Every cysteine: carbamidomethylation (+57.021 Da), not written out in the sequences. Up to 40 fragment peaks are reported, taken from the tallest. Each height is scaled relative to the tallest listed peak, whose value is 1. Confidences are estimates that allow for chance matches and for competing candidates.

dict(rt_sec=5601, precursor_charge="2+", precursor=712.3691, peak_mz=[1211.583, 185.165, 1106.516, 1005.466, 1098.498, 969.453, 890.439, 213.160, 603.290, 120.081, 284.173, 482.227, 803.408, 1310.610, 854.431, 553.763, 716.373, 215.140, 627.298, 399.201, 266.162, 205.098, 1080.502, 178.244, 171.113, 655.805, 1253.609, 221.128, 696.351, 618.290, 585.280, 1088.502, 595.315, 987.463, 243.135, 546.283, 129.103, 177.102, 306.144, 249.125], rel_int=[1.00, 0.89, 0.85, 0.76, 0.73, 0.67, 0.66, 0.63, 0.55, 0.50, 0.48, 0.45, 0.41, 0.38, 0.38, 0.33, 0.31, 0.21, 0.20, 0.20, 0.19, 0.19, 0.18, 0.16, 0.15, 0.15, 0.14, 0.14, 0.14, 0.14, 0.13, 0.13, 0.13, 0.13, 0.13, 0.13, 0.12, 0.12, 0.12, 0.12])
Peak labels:
482.227: y(4)
595.315: y(5) +I
696.351: y(6) +T
399.201: y(7)++ +T
854.431: y(8) +G
969.453: y(9) +D
1098.498: y(10) +E
1211.583: y(11) +L
213.160: b(2) +VI
129.103: y(1)-H2O
1080.502: y(10)-H2O
185.165: a(2)
215.140: int TI
243.135: int LE
ID: VILEDGTTIGYDK
Estimated probability: 99%
Modifications: none | Molecular formula: C63H102N14O23 | Precursor mass error: -0.4 ppm | Matched intensity: 44% | Neutral mass: 1422.724 Da | Order taken from the database: V1-I2, G10-K13
Apparently also in the isolation window: IGFTDSSIGFDHK, 2+, precursor 712.35. Ions: b(2) 171.113, y(2) 284.173, y(5) 603.290, y(6) 716.373, y(7) 803.408, y(8) 890.439, y(9) 1005.466, y(10) 1106.516, y(12) 1310.610

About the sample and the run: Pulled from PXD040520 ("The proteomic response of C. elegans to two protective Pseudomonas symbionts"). Sample source (organism): Caenorhabditis elegans. Experimental condition: material: whole body; genotype: wild type; treatment: Escherichia coli OP50 (control); time: 12 h post L4 (young adult); medium: peptone-free medium plates. The protease used was trypsin. Instrument: Orbitrap Fusion Lumos, HCD.